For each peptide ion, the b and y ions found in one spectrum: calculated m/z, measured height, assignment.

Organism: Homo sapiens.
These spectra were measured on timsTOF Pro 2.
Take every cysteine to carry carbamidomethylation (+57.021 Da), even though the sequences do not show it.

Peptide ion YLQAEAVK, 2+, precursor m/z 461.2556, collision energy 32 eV
246.181 (48) (y2)
317.218 (12) (y3)
446.261 (62) (y4)
517.298 (100) (y5)
645.357 (33) (y6)
758.441 (60) (y7)

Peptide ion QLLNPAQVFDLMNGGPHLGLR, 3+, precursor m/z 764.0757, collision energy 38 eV
355.234 (44) (b3)
640.332 (23) (y12++)
713.867 (46) (y13++)
749.442 (43) (y7)
763.401 (70) (y14++)
765.425 (49) (b7)
806.463 (42) (y8)
920.506 (100) (y9)
1164.631 (22) (y11)
1239.673 (21) (b11)

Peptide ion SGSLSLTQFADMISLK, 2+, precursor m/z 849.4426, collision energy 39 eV
232.093 (91) (b3)
345.177 (32) (b4)
347.229 (50) (y3)
432.209 (65) (b5)
460.313 (39) (y4)
545.293 (71) (b6)
591.353 (48) (y5)
646.341 (100) (b7)
706.380 (54) (y6)
774.399 (35) (b8)
777.417 (59) (y7)
921.468 (15) (b9)
924.486 (44) (y8)
1052.544 (37) (y9)
1153.592 (59) (y10)
1238.572 (24) (b12)
1266.676 (38) (y11)
1351.656 (38) (b13)
1353.708 (20) (y12)

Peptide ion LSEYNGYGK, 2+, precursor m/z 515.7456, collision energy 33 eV
664.294 (69) (b6)
701.325 (48) (y6)
827.357 (91) (b7)
830.368 (57) (y7)
884.378 (80) (b8)
917.400 (100) (y8)

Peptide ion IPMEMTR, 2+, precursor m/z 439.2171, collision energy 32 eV
276.167 (36) (y2)
407.207 (35) (y3)
536.250 (50) (y4)
667.290 (100) (y5)
764.343 (28) (y6)

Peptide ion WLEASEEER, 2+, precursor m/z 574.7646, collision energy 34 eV
300.171 (9) (b2)
304.162 (17) (y2)
429.213 (20) (b3)
433.204 (25) (y3)
500.250 (20) (b4)
562.247 (20) (y4)
649.279 (100) (y5)
720.316 (26) (y6)
849.358 (89) (y7)
962.443 (55) (y8)

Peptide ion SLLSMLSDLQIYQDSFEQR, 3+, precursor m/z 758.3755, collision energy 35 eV
532.280 (46) (b5)
645.364 (61) (b6)
666.321 (23) (y5)
732.396 (46) (b7)
781.348 (100) (y6)
814.881 (57) (y13++)
847.423 (26) (b8)
909.406 (59) (y7)
960.507 (44) (b9)
1072.469 (68) (y8)
1088.566 (54) (b10)
1313.612 (55) (y10)

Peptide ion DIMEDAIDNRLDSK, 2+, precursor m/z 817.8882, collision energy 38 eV
229.118 (97) (b2)
349.172 (66) (y3)
360.159 (69) (b3)
489.201 (58) (b4)
604.228 (46) (b5)
618.357 (62) (y5)
675.265 (26) (b6)
732.400 (33) (y6)
788.349 (26) (b7)
847.427 (27) (y7)
960.511 (100) (y8)
1031.548 (33) (y9)
1146.575 (49) (y10)
1173.521 (7) (b10)
1275.618 (22) (y11)
1401.631 (33) (b12)
1406.658 (14) (y12)

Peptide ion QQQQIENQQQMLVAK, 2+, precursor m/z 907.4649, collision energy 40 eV
317.218 (86) (y3)
385.183 (67) (b3)
430.302 (46) (y4)
513.242 (99) (b4)
561.343 (69) (y5)
626.326 (82) (b5)
689.401 (58) (y6)
755.368 (79) (b6)
817.460 (27) (y7)
945.519 (42) (y8)
1059.562 (100) (y9)
1188.604 (61) (y10)
1301.688 (48) (y11)
1429.747 (72) (y12)

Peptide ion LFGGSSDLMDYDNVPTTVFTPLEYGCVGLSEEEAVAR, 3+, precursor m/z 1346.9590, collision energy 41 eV
770.359 (39) (y14++)
777.378 (38) (b8)
890.421 (9) (y8)
939.949 (18) (y17++)
990.473 (100) (y18++)
1060.527 (52) (y10)
1064.007 (40) (y19++)
1263.115 (75) (y23++)
1376.647 (44) (y13)
1514.647 (17) (b14)

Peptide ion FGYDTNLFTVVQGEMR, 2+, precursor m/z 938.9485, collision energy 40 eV
306.159 (58) (y2)
483.187 (19) (b4)
492.223 (100) (y4)
584.235 (47) (b5)
620.282 (75) (y5)
698.278 (76) (b6)
719.350 (50) (y6)
811.362 (92) (b7)
818.419 (88) (y7)
919.467 (48) (y8)
958.430 (17) (b8)
1059.478 (32) (b9)
1066.535 (66) (y9)
1158.547 (21) (b10)
1179.619 (53) (y10)
1257.615 (22) (b11)
1293.662 (34) (y11)
1394.710 (29) (y12)
1509.737 (43) (y13)

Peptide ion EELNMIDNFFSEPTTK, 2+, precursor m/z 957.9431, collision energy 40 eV
446.261 (38) (y4)
486.219 (64) (b4)
662.336 (24) (y6)
730.344 (55) (b6)
809.404 (74) (y7)
845.371 (46) (b7)
959.414 (64) (b8)
1106.482 (12) (b9)
1185.542 (100) (y10)
1298.626 (32) (y11)